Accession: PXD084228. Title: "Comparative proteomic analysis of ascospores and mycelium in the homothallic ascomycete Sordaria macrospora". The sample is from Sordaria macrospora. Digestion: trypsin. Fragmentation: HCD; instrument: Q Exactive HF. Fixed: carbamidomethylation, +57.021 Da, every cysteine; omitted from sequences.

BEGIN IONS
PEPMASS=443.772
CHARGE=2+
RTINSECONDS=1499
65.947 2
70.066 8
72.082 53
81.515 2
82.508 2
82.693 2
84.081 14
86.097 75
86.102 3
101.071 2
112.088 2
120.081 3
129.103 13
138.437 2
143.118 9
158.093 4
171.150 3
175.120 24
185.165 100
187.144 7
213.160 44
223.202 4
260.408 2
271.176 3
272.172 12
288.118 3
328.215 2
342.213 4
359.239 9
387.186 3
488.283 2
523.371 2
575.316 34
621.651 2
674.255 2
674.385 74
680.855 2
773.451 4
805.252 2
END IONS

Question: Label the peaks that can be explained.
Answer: y1 +R (175.120) | y3 +AL (359.239) | y4 +E (488.283) | y5 +S (575.316) | y6 +V (674.385) | y7 +V (773.451) | b2 +LV (213.160) | y1-NH3 (158.093) | y2-NH3 (271.176) | y3-NH3 (342.213) | a2 (185.165) | internal SEA (288.118) | internal VSEA (387.186) | imm V (72.082) | imm L/I (86.097) | imm R-NH3 (112.088)

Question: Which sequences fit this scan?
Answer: LVVSEALR (confident, 99%)